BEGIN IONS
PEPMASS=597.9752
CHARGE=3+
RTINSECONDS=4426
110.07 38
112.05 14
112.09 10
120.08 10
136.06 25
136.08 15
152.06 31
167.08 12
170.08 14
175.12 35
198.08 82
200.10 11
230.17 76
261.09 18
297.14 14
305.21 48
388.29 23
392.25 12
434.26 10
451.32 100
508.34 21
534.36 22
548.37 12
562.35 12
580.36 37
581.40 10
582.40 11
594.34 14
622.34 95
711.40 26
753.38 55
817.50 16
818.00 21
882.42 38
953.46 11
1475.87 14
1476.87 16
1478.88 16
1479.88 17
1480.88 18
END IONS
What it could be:
1. (+304.21)-STEMEAQMEK(+304.21), near certain, 99%
Theoretical neutral mass: 1790.9040 Da; Mass error: -0.1 ppm; Bonds covered: 8 of 9; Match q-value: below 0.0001; Protein's organism: Homo sapiens
Peaks accounted for: 305.21: intact tag, 392.25: b1, 451.32: y1, 562.35: y2-H2O, 580.36: y2, 594.34: a3, 622.34: b3, 711.40: y3, 753.38: b4, 882.42: b5, 953.46: b6

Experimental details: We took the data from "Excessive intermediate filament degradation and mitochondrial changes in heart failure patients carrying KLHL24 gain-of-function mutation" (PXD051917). Sampled organism(s): Homo sapiens. The study asks how a gain-of-function mutation in the ubiquitin ligase adaptor KLHL24 causes heart failure. It compares patient-derived induced pluripotent stem cell cardiomyocytes carrying the mutation with gene-repaired isogenic controls by TMT proteomics, and patient left ventricle tissue with control tissue by label-free proteomics. Protease: trypsin. Mass spectrometer: Orbitrap Exploris 480. Fragmentation method: HCD.